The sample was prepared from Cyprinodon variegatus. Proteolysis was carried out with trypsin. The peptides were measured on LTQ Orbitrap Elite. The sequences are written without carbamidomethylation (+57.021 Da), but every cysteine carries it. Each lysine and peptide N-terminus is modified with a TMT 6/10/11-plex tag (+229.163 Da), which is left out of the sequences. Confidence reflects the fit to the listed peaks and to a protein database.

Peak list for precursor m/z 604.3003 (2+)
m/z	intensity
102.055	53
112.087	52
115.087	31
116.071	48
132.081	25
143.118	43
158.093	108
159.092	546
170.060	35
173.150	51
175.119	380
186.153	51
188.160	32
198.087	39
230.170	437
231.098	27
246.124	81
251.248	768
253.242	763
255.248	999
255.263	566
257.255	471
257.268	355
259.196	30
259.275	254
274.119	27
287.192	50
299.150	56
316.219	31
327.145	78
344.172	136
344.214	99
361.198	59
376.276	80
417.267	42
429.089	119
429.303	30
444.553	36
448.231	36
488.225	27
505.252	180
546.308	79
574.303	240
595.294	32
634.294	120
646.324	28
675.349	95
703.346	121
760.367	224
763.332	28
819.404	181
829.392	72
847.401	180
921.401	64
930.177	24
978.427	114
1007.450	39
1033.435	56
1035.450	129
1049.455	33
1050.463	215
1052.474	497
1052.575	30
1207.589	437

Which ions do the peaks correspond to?
175.119: y1
361.198: y2
448.231: y3
505.252: y4
634.294: y5
763.332: y6
921.401: y8
287.192: b1
344.214: b2
574.303: b4
703.346: b5
760.367: b6
847.401: b7
158.093: y1-NH3
344.172: y2-NH3
488.225: y4-NH3
829.392: b7-H2O
259.196: a1
316.219: a2
417.267: a3
546.308: a4
675.349: a5
819.404: a7
595.294: p-H2O 2+
1207.589: p
102.055: E immonium
112.087: R-NH3 immonium
159.092: W immonium
230.170: intact tag

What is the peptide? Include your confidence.
GGTEEGSWR
Match confidence: confident, 99%

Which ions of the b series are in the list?
b1, b2, b4, b5, b6 and b7.

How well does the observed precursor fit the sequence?
Referenced to the computed m/z of 604.2989, the error is +2.4 ppm.

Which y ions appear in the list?
y1, y2, y3, y4, y5, y6 and y8.